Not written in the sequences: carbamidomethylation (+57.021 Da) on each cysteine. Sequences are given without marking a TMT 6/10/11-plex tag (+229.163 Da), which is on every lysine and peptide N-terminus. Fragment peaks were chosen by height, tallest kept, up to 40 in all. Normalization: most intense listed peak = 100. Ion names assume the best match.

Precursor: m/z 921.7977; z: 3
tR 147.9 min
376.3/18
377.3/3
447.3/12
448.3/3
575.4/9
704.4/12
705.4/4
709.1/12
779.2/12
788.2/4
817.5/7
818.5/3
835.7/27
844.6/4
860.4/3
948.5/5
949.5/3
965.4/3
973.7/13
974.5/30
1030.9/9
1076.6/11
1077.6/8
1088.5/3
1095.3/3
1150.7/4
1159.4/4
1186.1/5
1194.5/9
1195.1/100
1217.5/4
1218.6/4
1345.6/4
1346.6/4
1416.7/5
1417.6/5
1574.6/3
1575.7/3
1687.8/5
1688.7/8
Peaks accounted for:
835.7	b13-18^2
376.3	y1
779.2	b12-18^2
709.1	b10^2
447.3	y2
704.4	y4
1076.6	y7
1030.9	b16^2
1194.5	b19^2
575.4	y3
1077.6	y7 M+1
817.5	y5
1687.8	b13
948.5	y6
1416.7	b10
1345.6	b9
1346.6	b9 M+1
1217.5	b8
705.4	y4 M+1
844.6	b13^2
1218.6	b8 M+1
818.5	y5 M+1
1575.7	b12 M+1
377.3	y1 M+1
1088.5	b7
860.4	b5
448.3	y2 M+1
949.5	y6 M+1
1574.6	b12
Match: DQEEELDEQAGTIQMLEQAK
Confidence in the match: confident, 99%
Chemical formula: C110[13C]8H193N27[15N]2O44S | Calculated monoisotopic mass: 2762.3686 Da | Matched intensity: 54% | Bonds covered: 13 of 19 | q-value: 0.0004 | Protein: Unconventional myosin-XVIIIa (MYO18A, Q92614) | Protein positions: 1553-1572 | Observed mass: 2762.371 Da | Order not fixed by the main ion series: D1-E5, L6-D7, G11-T12

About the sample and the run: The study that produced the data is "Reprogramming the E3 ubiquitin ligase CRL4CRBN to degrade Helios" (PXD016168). Material from Homo sapiens was analysed. Recorded for this sample: run type: fraction series; strain: Jurkat; material: cells; health: T-cell acute lymphoblastic leukemia cell line; time: 4 hours; tmt channels: vehicle (DMSO) x3, ALV1 1 µM, ALV2 1 µM; fraction: 2. Proteins were proteolysed with trypsin. Spectra from Orbitrap Fusion Lumos, fragmentation method CID. The fragment scans are low resolution (about ±0.5 m/z).